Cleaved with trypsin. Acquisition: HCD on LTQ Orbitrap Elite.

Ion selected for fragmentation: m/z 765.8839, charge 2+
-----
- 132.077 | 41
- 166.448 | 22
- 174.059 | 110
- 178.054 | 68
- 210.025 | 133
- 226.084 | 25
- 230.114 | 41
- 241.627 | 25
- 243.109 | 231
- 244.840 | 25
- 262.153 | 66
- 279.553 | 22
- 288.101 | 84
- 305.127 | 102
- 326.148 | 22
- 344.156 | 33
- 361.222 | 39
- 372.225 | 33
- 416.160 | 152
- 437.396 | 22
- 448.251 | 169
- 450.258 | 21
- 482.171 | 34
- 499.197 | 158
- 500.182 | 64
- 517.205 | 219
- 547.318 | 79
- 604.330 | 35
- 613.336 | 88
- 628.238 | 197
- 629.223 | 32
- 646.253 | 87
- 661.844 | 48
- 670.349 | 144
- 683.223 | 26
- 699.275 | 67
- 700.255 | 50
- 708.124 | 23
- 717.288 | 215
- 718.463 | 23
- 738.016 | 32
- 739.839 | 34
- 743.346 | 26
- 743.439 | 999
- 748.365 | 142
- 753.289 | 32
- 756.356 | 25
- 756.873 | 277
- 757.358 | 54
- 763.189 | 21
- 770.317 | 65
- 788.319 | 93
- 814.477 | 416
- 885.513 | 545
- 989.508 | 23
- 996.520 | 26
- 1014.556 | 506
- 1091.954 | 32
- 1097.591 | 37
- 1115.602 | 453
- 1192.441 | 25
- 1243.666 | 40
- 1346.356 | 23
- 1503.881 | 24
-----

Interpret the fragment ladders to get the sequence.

Neutral precursor mass: 1529.753 Da, from m/z 765.8839 at charge 2+.

The y ladder begins at 19.018 (water plus a proton) and is read from the C-terminus:
y2 262.153: +243.135 = perhaps D + K, or R + S (order unknown)
y3 361.222: +99.069 = V
y4 448.251: +87.029 = S
y5 547.318: +99.067 = V
y7 743.439: +196.121 = perhaps P + V (order unknown)
y8 814.477: +71.038 = A
y9 885.513: +71.036 = A
y10 1014.556: +129.043 = E
y11 1115.602: +101.046 = T
y12 1243.666: +128.064 = Q
MH+ - last y ion: 287.09 = a gap that this step does not resolve

b series, read from the N-terminus, starting from a proton (1.007):
b1 174.059: +173.052 = M with the terminal +42.01
b2 288.101: +114.042 = N
b3 416.160: +128.059 = Q
b4 517.205: +101.045 = T
b5 646.253: +129.048 = E
b6 717.288: +71.035 = A
b7 788.319: +71.031 = A

Partial sequence: (+42.01)-MNQTEAA<gap 196.121>VSV<gap 243.135>.

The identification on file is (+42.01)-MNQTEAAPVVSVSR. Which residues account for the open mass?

Gap 196.121 -> PV (196.121)
Gap 243.135 -> SR (243.133)
Peptide mass: 1529.751 Da (calculated).

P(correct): 0.99
Peak labels: y2 (262.153), y3 (361.222), y4 (448.251), y5 (547.318), y7 (743.439), y7++ (372.225), y8 (814.477), y9 (885.513), y10 (1014.556), y11 (1115.602), y12 (1243.666), b1 (174.059), b2 (288.101), b3 (416.160), b4 (517.205), b5 (646.253), b6 (717.288), b7 (788.319), y11-H2O (1097.591), y12-H2O++ (613.336), y13-H2O++ (670.349), b4-H2O (499.197), b4-NH3 (500.182), b5-H2O (628.238), b5-NH3 (629.223), b6-H2O (699.275), b6-NH3 (700.255), b7-H2O (770.317), parent-H2O++ (756.873), parent-NH3++ (757.358), QT internal (230.114), NQ internal (243.109), NQT-H2O internal (326.148), NQT internal (344.156)